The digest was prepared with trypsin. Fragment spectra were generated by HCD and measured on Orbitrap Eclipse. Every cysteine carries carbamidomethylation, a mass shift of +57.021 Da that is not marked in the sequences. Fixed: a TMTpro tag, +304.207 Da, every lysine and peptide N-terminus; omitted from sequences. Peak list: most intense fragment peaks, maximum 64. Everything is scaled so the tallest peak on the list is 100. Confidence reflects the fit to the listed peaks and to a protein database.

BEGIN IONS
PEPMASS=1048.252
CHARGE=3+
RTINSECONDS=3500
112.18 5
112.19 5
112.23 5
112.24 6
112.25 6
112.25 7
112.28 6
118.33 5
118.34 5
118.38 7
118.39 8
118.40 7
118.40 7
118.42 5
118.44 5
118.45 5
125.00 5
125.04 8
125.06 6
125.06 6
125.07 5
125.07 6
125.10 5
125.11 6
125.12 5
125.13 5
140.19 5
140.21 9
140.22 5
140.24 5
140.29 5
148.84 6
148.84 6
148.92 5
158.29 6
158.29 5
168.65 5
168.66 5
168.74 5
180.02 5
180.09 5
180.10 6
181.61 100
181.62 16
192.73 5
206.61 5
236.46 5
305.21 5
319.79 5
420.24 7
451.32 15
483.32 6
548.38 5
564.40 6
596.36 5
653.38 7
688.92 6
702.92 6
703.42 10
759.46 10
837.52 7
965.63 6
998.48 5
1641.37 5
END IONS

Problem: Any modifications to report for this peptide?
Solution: No reportable modification.

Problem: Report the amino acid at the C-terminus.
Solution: K = lysine.

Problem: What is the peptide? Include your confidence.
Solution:
1. DLKPENVLLSSQEEDCLIK - 99%

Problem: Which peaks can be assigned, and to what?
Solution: y1 +K = 451.32, y2 +I = 564.40, y4 +CL = 837.52, b1 +D = 420.24, b3 +LK = 965.63, b3²⁺ = 483.32, b5²⁺ +PE = 596.36, b6²⁺ +N = 653.38, b7²⁺ +V = 702.92, b8²⁺ +L = 759.46, intact tag = 305.21, b7²⁺ iso1 = 703.42